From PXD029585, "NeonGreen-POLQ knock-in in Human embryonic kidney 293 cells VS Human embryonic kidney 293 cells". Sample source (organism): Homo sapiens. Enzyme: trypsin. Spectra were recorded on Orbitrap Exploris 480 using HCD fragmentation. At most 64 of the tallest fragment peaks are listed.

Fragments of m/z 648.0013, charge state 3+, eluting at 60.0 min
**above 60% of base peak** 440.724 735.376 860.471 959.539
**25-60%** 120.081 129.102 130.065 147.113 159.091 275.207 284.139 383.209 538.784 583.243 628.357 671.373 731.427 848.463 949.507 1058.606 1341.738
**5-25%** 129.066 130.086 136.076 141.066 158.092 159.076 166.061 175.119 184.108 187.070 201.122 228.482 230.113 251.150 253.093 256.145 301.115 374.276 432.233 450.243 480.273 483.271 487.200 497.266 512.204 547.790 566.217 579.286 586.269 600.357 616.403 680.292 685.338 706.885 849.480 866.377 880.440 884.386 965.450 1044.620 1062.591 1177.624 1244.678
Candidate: AGTGENAPWVVEDELVKK
Match probability: 99%
Elemental formula: C86H136N22O29 | Calculated monoisotopic mass: 1940.9844 Da | Precursor mass error: -1.2 ppm | Cleavages seen: 13 of 17 | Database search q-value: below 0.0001 | Source protein: Tyrosine-protein kinase BAZ1B (BAZ1B, Q9UIG0) | Taxon: Homo sapiens | Neutral mass: 1940.982 Da
Ion assignments: 959.539 [y8]; 860.471 [y7]; 129.102 [y1-H2O]; 671.373 [y11 2+]; 159.091 [imm W]; 1341.738 [y11]; 1058.606 [y9]; 284.139 [int PW]; 383.209 [int PWV]; 731.427 [y6]; 275.207 [y2]; 147.113 [y1]; 583.243 [b7-H2O]; 159.076 [int GT]; 866.377 [b9-H2O]; 1244.678 [y10]; 129.066 [b2]; 256.145 [int PW-CO]; 616.403 [y5]; 480.273 [y8 2+]; 301.115 [int GEN]; 965.450 [b10-H2O]; 374.276 [y3]; 141.066 [int GT-H2O]; 680.292 [b8-H2O]; 187.070 [int GE]; 706.885 [y12 2+]; 130.086 [y1-NH3]; 230.113 [b3]; 512.204 [b6-H2O]; 487.200 [int EDEL]; 884.386 [b9]